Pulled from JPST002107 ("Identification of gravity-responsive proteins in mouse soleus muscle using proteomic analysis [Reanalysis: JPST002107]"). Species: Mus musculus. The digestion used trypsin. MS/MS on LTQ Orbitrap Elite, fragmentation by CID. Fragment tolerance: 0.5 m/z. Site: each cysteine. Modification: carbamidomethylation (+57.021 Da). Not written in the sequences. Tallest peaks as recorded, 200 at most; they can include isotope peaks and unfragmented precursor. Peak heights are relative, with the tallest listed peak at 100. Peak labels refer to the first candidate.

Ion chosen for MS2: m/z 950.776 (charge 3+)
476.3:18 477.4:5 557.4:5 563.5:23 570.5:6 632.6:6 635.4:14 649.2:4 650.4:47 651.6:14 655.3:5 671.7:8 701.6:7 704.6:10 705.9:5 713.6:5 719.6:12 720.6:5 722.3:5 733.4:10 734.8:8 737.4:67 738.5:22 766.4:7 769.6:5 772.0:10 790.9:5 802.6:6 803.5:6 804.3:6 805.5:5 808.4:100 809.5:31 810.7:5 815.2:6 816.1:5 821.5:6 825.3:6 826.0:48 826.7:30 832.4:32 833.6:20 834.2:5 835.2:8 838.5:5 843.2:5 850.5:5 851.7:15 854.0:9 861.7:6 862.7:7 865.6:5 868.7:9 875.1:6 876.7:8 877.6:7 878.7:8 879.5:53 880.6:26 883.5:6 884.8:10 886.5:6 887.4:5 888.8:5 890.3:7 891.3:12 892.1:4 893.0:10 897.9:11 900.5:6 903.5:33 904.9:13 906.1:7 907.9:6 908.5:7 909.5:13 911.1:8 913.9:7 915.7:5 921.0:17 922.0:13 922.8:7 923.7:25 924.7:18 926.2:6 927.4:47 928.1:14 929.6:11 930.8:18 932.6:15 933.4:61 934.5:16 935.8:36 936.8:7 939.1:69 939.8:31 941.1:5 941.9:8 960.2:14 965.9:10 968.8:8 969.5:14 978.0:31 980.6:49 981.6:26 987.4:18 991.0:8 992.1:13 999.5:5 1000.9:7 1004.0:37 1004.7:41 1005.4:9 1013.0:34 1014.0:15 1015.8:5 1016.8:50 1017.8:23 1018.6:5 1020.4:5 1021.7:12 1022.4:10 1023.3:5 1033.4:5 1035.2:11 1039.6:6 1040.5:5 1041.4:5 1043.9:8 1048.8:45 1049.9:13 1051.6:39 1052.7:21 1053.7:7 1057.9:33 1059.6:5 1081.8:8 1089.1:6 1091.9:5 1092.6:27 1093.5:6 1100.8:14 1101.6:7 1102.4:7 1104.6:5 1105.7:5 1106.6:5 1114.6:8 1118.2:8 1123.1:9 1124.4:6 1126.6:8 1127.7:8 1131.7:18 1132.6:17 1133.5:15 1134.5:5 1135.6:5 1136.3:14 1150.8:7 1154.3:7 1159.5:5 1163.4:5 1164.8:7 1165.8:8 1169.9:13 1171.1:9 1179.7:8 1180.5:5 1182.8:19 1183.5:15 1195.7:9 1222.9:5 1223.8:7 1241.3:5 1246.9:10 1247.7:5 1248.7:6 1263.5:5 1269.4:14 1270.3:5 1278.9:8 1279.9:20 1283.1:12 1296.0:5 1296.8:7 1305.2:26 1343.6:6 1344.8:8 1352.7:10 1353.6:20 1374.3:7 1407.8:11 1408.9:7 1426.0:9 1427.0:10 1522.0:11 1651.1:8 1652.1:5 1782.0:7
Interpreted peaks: nothing assigned
Top candidate: unknown
Neutral mass: 2849.306 Da